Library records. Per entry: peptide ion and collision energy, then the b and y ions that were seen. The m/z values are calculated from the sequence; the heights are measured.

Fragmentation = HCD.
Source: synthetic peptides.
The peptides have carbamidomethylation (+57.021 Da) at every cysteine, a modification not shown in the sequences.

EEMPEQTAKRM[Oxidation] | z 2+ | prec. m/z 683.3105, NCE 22
166.053 49 y1
259.092 349 b2
322.154 52 y2
390.133 105 b3
450.249 41 y3
488.748 999 y8++
554.268 811 y9++
600.788 115 b10++
618.789 130 y10++
622.334 103 y5
750.393 101 y6
879.435 45 y7
976.488 553 y8

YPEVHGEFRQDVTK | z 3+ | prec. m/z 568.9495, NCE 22
147.113 122 y1
261.123 266 b2
347.229 142 y3
390.166 112 b3
447.246 455 y7++
489.234 54 b4
540.278 185 y9++
608.807 472 y10++
626.293 37 b5
658.341 376 y11++
679.810 235 b11++
722.863 999 y12++
729.344 53 b12++
771.389 858 y13++
779.868 243 b13++
812.357 179 b7

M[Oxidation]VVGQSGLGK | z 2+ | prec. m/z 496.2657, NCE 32
147.113 582 y1
204.134 162 y2
247.111 468 b2
317.218 103 y3
346.180 356 b3
374.240 162 y4
461.272 185 y5
646.352 891 y7
745.420 999 y8

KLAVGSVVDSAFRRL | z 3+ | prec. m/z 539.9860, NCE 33
132.102 59 y1
242.186 58 b2
288.203 12 y2
296.190 25 y4++
313.223 26 b3
375.224 242 y6++
412.292 19 b4
432.738 8 y7++
482.272 11 y8++
556.345 4 b6
575.322 42 y10++
587.827 4 b12++
603.833 296 y11++
653.367 216 y12++
655.414 10 b7
688.886 999 y13++
745.428 498 y14++
749.442 42 y6
864.469 6 y7
869.509 13 b9
1062.605 3 y9

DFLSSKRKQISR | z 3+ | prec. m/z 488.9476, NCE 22
175.119 19 y1
263.103 358 b2
375.235 12 y3
376.187 82 b3
394.248 38 y6++
417.727 17 b7++
458.296 46 y7++
463.219 25 b4
481.775 41 b8++
501.812 200 y8++
503.294 18 y4
545.328 999 y9++
601.870 898 y10++

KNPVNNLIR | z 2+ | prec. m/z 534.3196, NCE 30
175.119 60 y1
243.145 140 b2
288.203 20 y2
340.198 3 b3
364.724 2 y6++
401.287 14 y3
413.251 201 y7++
439.266 7 b4
470.272 69 y8++
515.330 24 y4
553.309 2 b5
629.373 125 y5
667.352 4 b6
728.441 52 y6
780.436 5 b7
825.494 999 y7
893.520 6 b8
939.537 219 y8

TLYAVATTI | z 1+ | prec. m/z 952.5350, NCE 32
215.139 521 b2
233.150 98 y2
378.202 913 b3
449.239 999 b4
548.308 322 b5
619.345 137 b6
720.393 41 b7

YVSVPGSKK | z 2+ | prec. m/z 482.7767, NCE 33
147.113 30 y1
258.661 20 y5++
263.139 192 b2
275.208 42 y2
350.171 82 b3
362.240 30 y3
401.245 14 y8++
419.261 27 y4
516.314 999 y5
615.382 67 y6
702.414 688 y7
801.483 94 y8

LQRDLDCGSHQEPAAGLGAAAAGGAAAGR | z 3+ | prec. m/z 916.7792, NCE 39
175.119 894 y1
242.150 149 b2
374.215 174 y4
559.295 212 y7
630.332 390 y8
655.799 547 b11++
701.369 385 y9
720.320 440 b12++
741.389 531 b6
772.406 427 y10
843.443 214 y11
900.465 953 y12
958.441 213 b8
1013.549 134 y13
1045.473 566 b9
1070.570 745 y14
1141.607 353 y15
1182.532 221 b10
1212.644 242 y16
1309.697 999 y17
1438.740 184 y18

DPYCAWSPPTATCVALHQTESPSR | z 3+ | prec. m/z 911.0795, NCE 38
175.119 399 y1
213.087 999 b2
359.204 386 y3
376.150 682 b3
446.236 914 y4
471.225 128 y8++
536.181 376 b4
575.278 244 y5
607.218 419 b5
676.326 486 y6
743.359 63 y13++
793.297 82 b6
804.385 559 y7
877.928 260 y16++
880.329 123 b7
926.455 704 y17++
941.444 993 y8
1054.528 419 y9
1125.565 697 y10
1224.633 250 y11
1384.664 290 y12
1485.711 354 y13
1556.749 154 y14
1657.796 86 y15
1754.849 256 y16

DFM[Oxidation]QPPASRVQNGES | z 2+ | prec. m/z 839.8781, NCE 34
106.050 12 y1
263.103 100 b2
410.138 384 b3
522.757 31 y10++
538.197 34 b4
571.283 255 y11++
635.249 10 b5
789.385 47 y7
876.417 97 y8
947.454 48 y9
1044.507 323 y10
1046.472 20 b9
1141.560 999 y11
1269.618 60 y12
1273.599 11 b11